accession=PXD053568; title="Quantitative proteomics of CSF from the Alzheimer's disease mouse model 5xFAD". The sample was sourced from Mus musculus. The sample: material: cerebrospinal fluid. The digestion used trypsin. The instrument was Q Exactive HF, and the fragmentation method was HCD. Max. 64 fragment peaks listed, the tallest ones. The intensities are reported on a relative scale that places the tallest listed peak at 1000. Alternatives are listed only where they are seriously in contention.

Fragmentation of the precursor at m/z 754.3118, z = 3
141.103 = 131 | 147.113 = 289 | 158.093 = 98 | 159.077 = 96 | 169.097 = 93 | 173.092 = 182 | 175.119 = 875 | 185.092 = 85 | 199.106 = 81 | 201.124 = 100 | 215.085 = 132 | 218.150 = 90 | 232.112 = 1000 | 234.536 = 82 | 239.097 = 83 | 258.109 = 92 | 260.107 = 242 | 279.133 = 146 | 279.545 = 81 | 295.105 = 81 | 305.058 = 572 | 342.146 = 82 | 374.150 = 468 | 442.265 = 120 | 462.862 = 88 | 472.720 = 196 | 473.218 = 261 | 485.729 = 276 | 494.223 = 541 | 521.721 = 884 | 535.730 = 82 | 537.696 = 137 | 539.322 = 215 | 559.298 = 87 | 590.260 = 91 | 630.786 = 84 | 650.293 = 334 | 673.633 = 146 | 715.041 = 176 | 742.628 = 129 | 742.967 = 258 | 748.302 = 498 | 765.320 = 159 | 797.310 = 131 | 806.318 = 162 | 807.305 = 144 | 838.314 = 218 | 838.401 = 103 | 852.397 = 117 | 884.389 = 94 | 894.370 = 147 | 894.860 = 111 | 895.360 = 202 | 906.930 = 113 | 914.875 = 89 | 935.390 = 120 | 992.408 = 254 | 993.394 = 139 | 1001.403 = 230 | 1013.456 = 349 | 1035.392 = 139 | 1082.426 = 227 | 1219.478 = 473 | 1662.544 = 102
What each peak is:
- 175.119: y1 +R
- 650.293: y5
- 765.320: y6 +D
- 894.370: y7 +E
- 1082.426: y9 +GM
- 1219.478: y10 +H
- 838.314: y14^2+
- 894.860: y15^2+ +I
- 260.107: b2 +C[+57.0215]V
- 374.150: b3 +N
- 473.218: b4 +V
- 590.260: b10^2+
- 806.318: b14^2+
- 158.093: y1-NH3
- 935.390: y16-H2O^2+
- 992.408: y17-H2O^2+
- 797.310: b14-H2O^2+
- 1035.392: b18-NH3^2+
- 232.112: a2
- 748.302: precursor-H2O^3+
- 201.124: int. VT
- 895.360: y15^2+ isotope
Matches: {"C[+57.0215]VNVIFVGDHGMEDVTC[+57.0215]DR plus a potassium ion in place of a proton (+37.956 Da), site not determined": "90%"}
Precursor neutral mass: 2259.914 Da